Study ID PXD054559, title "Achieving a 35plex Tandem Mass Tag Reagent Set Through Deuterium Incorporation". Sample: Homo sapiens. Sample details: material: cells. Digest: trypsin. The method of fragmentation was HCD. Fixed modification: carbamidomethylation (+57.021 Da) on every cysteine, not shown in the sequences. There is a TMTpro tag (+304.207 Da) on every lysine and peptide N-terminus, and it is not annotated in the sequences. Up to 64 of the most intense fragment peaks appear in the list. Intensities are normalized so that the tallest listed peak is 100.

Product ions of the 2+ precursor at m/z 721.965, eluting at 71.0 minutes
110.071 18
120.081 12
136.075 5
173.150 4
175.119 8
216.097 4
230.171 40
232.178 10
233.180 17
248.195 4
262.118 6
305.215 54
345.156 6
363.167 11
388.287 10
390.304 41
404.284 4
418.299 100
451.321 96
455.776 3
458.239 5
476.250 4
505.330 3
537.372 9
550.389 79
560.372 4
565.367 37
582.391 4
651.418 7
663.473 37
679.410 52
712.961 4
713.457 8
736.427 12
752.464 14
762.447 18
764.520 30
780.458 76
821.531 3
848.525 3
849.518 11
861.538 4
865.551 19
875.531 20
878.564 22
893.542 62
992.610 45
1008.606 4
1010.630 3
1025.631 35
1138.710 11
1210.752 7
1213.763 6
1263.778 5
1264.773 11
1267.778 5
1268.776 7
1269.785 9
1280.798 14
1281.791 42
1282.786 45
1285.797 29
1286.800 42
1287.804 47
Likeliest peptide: LFNTIVK (confident)
Modifications: only the fixed ones
Molecular formula: C56[13C]14H117N11[15N]4O16
Explained intensity: 67%
Protein: Ras GTPase-activating protein 2 (RASA2, Q15283)
Residues: 463-469
Taxon: Homo sapiens
Observed mass: 1441.915 Da
Ions assigned: {"120.081": "Imm-F", "216.097": "NT internal", "262.118": "FN internal", "305.215": "whole tag", "345.156": "FNT-H2O internal", "363.167": "FNT internal", "390.304": "a1", "418.299": "b1", "451.321": "y1", "476.250": "FNTI internal", "537.372": "a2", "550.389": "y2", "565.367": "b2", "651.418": "a3", "663.473": "y3", "679.410": "b3", "712.961": "precursor-H2O²⁺", "713.457": "precursor-NH3²⁺", "752.464": "a4", "762.447": "b4-H2O", "764.520": "y4", "780.458": "b4", "861.538": "y5-NH3", "865.551": "a5", "875.531": "b5-H2O", "878.564": "y5", "893.542": "b5", "992.610": "b6", "1008.606": "y6-NH3", "1025.631": "y6"}